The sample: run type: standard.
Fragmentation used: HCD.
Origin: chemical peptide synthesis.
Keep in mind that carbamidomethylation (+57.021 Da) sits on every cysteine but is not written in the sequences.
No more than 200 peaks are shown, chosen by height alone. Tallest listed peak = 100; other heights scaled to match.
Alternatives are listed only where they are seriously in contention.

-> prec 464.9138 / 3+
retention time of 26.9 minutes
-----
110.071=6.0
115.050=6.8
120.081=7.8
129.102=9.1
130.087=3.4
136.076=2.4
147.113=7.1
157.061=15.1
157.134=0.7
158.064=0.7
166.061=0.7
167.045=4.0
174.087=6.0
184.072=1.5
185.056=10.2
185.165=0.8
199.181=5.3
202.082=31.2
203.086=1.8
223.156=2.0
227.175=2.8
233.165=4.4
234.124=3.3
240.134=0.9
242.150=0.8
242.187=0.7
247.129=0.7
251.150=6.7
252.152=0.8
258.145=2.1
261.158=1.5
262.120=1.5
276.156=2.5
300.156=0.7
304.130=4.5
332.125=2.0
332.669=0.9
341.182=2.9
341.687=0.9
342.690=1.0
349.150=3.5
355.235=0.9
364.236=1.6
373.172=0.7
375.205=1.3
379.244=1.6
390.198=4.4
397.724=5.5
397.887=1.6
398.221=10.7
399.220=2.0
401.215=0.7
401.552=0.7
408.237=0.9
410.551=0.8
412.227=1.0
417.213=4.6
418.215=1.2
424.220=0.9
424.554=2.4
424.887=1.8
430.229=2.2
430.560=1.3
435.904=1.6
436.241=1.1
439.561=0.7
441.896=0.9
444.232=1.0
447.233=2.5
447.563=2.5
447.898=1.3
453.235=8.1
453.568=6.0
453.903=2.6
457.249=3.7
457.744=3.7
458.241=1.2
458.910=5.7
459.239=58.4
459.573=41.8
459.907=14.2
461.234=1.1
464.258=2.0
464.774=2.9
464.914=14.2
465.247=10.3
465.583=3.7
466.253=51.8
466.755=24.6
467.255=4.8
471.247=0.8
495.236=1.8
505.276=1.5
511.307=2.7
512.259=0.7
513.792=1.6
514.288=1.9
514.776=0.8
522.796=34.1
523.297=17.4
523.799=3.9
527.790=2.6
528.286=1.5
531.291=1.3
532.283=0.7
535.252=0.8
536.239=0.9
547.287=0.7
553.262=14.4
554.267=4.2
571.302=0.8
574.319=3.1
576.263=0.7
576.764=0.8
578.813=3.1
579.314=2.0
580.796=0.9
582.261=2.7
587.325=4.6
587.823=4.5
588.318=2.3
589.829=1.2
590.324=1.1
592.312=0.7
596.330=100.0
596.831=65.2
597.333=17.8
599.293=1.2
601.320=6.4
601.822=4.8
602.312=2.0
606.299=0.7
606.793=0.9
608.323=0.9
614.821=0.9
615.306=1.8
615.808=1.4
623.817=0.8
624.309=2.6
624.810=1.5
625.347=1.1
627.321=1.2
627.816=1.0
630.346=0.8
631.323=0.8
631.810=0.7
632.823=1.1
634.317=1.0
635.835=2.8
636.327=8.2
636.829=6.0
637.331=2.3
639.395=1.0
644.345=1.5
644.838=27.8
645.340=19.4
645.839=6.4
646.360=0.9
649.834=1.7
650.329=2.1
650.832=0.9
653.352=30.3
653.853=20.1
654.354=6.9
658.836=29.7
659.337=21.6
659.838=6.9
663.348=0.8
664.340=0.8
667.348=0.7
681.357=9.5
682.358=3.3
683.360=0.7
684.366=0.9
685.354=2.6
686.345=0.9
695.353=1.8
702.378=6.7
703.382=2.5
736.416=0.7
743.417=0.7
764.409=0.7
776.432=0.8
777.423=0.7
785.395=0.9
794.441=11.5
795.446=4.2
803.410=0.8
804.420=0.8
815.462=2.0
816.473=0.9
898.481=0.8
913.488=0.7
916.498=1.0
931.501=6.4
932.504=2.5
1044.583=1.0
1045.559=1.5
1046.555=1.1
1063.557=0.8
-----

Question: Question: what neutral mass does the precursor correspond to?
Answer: 1391.720 Da; that is (m/z − 1.00728) times 3.

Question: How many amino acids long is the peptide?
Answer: 11 residues.

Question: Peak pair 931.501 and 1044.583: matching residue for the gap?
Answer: Measured gap 113.082 versus residue mass 113.084: a match to leucine or isoleucine (L/I).

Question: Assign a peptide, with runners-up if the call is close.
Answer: SNFLHLKYNEK, secure, 99%

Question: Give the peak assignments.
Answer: 596.330 = y9²⁺, 596.831 = y9²⁺ 13C, 459.239 = precursor-NH3³⁺, 459.573 = precursor-NH3³⁺ 13C, 522.796 = y8²⁺, 202.082 = b2, 653.352 = y10²⁺, 644.838 = y10-NH3²⁺, 653.853 = y10²⁺ 13C, 645.340 = y10-NH3²⁺ 13C, 597.333 = y9²⁺ 13C2, 523.297 = y8²⁺ 13C, 553.262 = y4, 459.907 = precursor-NH3³⁺ 13C2, 464.914 = precursor³⁺, 794.441 = y6, 398.221 = internal-FLH, 465.247 = precursor³⁺ 13C, 185.056 = b2-NH3, 681.357 = y5, 129.102 = y1-H2O, 120.081 = immonium F, 147.113 = y1, 654.354 = y10²⁺ 13C2, 251.150 = internal-LH, 931.501 = y7, 645.839 = y10-NH3²⁺ 13C2, 110.071 = immonium H, 174.087 = a2, 458.910 = precursor-H2O³⁺, 397.724 = y6²⁺, 587.325 = y9-H2O²⁺, 587.823 = y9-H2O²⁺ 13C, 390.198 = y3, 233.165 = internal-FL-CO, 795.446 = y6 13C, 554.267 = y4 13C, 523.799 = y8²⁺ 13C2, 457.249 = y7-H2O²⁺, 457.744 = y7-NH3²⁺, 465.583 = precursor³⁺ 13C2, 349.150 = b3, 130.087 = y1-NH3, 234.124 = internal-NF-CO, 682.358 = y5 13C, 341.182 = y5²⁺, 276.156 = y2, 932.504 = y7 13C, 136.076 = immonium Y, 258.145 = y2-H2O, 332.125 = b3-NH3, 223.156 = internal-LH-CO, 514.288 = y8-NH3²⁺, 203.086 = b2 13C, 615.306 = b10-NH3²⁺, 695.353 = b6-NH3, 397.887 = y9³⁺, 379.244 = internal-HLK, 364.236 = internal-LHL, 435.904 = y10³⁺, 513.792 = y8-H2O²⁺, 262.120 = internal-NF, 261.158 = internal-FL, 184.072 = b2-H2O, 644.345 = y10-H2O²⁺, 615.808 = b10-NH3²⁺ 13C, 375.205 = internal-NFL, 599.293 = b5, 436.241 = y10³⁺ 13C, 412.227 = b7-NH3²⁺, 1044.583 = y8, 341.687 = y5²⁺ 13C, 332.669 = y5-NH3²⁺, 536.239 = y4-NH3, 663.348 = y5-H2O, 571.302 = a5, 535.252 = y4-H2O, 776.432 = y6-H2O, 252.152 = internal-LH 13C, 623.817 = b10²⁺, 512.259 = internal-NFLH, 913.488 = y7-H2O, 683.360 = y5 13C2, 373.172 = y3-NH3, 242.187 = internal-LK